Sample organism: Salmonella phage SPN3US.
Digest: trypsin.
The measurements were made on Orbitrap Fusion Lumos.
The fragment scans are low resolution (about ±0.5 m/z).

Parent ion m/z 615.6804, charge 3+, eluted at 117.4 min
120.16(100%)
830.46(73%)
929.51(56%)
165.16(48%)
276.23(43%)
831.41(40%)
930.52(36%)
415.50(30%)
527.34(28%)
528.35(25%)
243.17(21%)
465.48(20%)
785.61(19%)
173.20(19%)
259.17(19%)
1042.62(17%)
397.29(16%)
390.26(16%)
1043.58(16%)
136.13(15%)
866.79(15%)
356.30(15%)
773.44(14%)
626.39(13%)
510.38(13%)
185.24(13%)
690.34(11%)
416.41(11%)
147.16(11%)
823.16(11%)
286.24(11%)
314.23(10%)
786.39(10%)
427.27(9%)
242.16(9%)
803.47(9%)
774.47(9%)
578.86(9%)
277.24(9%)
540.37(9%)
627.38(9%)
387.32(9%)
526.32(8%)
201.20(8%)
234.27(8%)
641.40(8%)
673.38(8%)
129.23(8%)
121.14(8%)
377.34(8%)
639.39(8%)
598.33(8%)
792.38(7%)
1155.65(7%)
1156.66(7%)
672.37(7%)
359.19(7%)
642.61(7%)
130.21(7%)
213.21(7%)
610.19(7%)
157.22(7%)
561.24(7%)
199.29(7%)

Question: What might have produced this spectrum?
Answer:
* FQTAIELIVGFVHGSVK | 99%

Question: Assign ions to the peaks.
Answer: immonium F = 120.16, y1 = 147.16, b2-NH3 = 259.17, b2 = 276.23, b3-H2O = 359.19, b3 = 377.34, y7(2+) = 387.32, y4 = 390.26, y8(2+) = 415.50, y9(2+) = 465.48, y5 = 527.34, b5 = 561.24, y6 = 626.39, b6-H2O = 672.37, b6-NH3 = 673.38, b6 = 690.34, y7 = 773.44, y15(2+) = 785.61, b7 = 803.47, y8 = 830.46, y8 13C = 831.41, y9 = 929.51, y9 13C = 930.52, y10 = 1042.62, y11 = 1155.65

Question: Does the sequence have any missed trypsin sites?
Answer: None present.

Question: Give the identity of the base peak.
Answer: What appears at m/z 120.16 is immonium F, namely the immonium ion of phenylalanine.

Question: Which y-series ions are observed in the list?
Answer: y1, y4, y5, y6, y7, y8, y9, y10, y11 and y15.